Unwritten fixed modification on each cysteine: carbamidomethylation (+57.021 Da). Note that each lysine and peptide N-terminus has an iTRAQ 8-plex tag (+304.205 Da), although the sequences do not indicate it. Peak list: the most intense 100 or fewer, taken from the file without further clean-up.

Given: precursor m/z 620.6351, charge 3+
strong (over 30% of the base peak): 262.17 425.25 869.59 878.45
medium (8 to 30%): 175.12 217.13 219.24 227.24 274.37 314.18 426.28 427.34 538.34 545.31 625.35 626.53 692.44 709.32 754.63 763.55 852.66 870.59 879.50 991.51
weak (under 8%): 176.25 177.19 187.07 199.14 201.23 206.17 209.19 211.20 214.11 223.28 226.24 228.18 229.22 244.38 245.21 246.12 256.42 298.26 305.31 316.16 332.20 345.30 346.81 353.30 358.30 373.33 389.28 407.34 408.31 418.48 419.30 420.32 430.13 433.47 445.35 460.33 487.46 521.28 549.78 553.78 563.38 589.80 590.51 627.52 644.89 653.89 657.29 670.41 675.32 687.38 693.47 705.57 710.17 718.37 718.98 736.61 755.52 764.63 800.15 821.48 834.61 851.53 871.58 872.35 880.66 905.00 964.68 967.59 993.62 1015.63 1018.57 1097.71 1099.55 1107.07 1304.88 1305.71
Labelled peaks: {"425.25": "y3", "262.17": "y2", "869.59": "y7", "878.45": "b6", "625.35": "y5", "426.28": "y3 M+1", "538.34": "y4", "879.50": "b6 M+1", "692.44": "b4", "709.32": "b11-H2O 2+", "763.55": "b5", "991.51": "b7", "175.12": "y1", "626.53": "y5 M+1", "870.59": "y7 M+1", "419.30": "b1", "718.37": "b11 2+", "563.38": "b3", "693.47": "b4 M+1", "521.28": "y4-NH3", "553.78": "b8 2+", "764.63": "b5 M+1", "675.32": "b4-NH3"}
Proposed sequence: NGSEADIDESLYSR [0.99]
Elemental formula: C70[13C]7H122N21[15N]O31; Error: -0.9 ppm; Intensity explained: 55%; Backbone bonds with an ion: 12 of 13; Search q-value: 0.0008

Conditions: The analysed material came from Rattus rattus. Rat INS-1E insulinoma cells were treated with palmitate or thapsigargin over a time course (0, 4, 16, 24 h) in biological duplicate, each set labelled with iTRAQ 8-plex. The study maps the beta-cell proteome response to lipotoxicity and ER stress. Digestion enzyme: trypsin. Spectra from LTQ Orbitrap Velos, fragmentation method CID. Fragment masses are of low resolution, good to about 0.5 m/z.